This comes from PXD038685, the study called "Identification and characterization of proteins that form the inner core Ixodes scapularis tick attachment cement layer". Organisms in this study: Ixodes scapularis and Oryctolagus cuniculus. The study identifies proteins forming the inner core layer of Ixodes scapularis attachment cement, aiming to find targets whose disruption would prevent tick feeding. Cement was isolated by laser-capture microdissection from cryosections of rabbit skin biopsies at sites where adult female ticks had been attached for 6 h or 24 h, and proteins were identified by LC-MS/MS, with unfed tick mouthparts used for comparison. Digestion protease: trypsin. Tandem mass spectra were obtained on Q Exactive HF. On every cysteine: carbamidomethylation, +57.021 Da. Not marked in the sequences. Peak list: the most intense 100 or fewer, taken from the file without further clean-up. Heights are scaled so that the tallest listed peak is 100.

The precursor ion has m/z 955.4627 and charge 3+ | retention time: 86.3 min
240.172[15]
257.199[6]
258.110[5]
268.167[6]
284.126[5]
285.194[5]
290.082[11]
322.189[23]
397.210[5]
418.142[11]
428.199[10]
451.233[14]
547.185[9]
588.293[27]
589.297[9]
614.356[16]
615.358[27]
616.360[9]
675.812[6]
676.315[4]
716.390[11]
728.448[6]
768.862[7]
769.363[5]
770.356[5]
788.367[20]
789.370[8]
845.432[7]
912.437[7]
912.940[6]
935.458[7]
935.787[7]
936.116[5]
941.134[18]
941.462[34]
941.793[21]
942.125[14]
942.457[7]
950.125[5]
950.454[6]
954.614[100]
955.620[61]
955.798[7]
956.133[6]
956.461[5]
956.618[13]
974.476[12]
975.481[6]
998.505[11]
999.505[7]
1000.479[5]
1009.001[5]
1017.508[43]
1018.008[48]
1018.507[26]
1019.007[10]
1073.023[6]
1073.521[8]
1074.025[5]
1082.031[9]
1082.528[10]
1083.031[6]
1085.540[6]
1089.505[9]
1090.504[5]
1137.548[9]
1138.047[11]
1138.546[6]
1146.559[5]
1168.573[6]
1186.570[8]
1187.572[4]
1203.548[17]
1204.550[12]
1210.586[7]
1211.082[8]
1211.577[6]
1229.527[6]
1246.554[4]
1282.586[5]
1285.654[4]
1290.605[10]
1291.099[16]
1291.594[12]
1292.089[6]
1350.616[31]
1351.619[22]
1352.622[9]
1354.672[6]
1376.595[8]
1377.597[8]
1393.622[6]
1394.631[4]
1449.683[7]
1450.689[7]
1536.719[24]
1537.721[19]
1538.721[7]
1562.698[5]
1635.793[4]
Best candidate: K(carb)LCEQEPLSTVSVFNDEEKHEFR
Confidence: 0.60
Alternatives: (carb)-KLCEQEPLSTVSVFNDEEKHEFR (prob. 0.30)
The site of the modification is ambiguous.
Peaks accounted for for the first candidate: y2 at 322.189 | y3 at 451.233 | y4 at 588.293 | y5 at 716.390 | y6 at 845.432 | y7 at 974.476 | y8 at 1089.505 | y9 at 1203.548 | y10 at 1350.616 | y10++ at 675.812 | y11 at 1449.683 | y12 at 1536.719 | y12++ at 768.862 | y13 at 1635.793 | y15++ at 912.437 | y17++ at 1017.508 | y18++ at 1082.031 | y20++ at 1210.586 | y21++ at 1290.605 | b2 at 285.194 | y17-NH3++ at 1009.001 | y18-H2O++ at 1073.023 | y19-NH3++ at 1137.548 | b2-NH3 at 268.167 | b3-NH3 at 428.199 | a2 at 257.199 | int. EQ at 258.110 | int. CE at 290.082 | int. CEQ at 418.142 | int. CEQE at 547.185 | y4 13C at 589.297 | y10++ 13C at 676.315 | y12++ 13C at 769.363 | y15++ 13C at 912.940 | y7 13C at 975.481 | y17++ 13C at 1018.008 | y17++ 13C2 at 1018.507 | y17++ 13C3 at 1019.007 | y18-H2O++ 13C at 1073.521 | y18-H2O++ 13C2 at 1074.025 | y18++ 13C at 1082.528 | y18++ 13C2 at 1083.031 | y8 13C at 1090.504 | y19-NH3++ 13C at 1138.047 | y19-NH3++ 13C2 at 1138.546 | y9 13C at 1204.550 | y20++ 13C at 1211.082 | y20++ 13C2 at 1211.577 | y21++ 13C at 1291.099 | y21++ 13C2 at 1291.594 | y21++ 13C3 at 1292.089 | y10 13C at 1351.619 | y10 13C2 at 1352.622 | y11 13C at 1450.689 | y12 13C at 1537.721 | y12 13C2 at 1538.721